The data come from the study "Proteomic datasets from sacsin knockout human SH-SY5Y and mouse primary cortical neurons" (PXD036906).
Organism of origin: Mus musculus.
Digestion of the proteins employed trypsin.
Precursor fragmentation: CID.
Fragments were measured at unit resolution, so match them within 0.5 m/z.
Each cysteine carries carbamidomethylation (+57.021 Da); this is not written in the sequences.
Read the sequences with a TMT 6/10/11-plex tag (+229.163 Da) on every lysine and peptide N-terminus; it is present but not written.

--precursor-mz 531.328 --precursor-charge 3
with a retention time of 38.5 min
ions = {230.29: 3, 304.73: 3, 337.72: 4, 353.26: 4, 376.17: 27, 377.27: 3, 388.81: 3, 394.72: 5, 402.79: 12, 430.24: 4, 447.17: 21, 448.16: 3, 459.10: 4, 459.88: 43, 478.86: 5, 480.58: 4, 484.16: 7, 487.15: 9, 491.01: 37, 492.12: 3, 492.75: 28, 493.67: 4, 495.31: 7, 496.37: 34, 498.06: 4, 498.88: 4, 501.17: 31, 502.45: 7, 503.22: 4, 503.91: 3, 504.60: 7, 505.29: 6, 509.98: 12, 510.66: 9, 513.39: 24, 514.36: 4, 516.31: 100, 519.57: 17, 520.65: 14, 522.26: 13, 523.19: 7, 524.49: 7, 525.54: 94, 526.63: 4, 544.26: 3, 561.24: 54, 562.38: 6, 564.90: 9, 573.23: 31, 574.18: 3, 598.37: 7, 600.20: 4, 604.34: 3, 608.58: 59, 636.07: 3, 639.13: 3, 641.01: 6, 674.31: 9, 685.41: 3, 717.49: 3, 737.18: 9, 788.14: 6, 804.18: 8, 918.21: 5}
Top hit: HQLPVNINAK (99%)
PTMs: only the fixed ones; Formula: C66[13C]8H124N18[15N]2O18; Theoretical neutral mass: 1590.9612 Da; Matched intensity: 57%; Backbone bonds with an ion: 7 of 9; Protein's organism: Mus musculus; Residues whose order the peaks leave open: H1-Q2, P4-V5
Annotated peaks: 376.17 y1, 377.27 y1 13C, 394.72 y5++, 402.79 b5++, 447.17 y2, 448.16 y2 13C, 459.88 b6++, 492.75 y7++, 495.31 b2, 516.31 b7++, 525.54 p-H2O+++, 544.26 y3-NH3, 561.24 y3, 562.38 y3 13C, 573.23 b8++, 608.58 b9++, 674.31 y4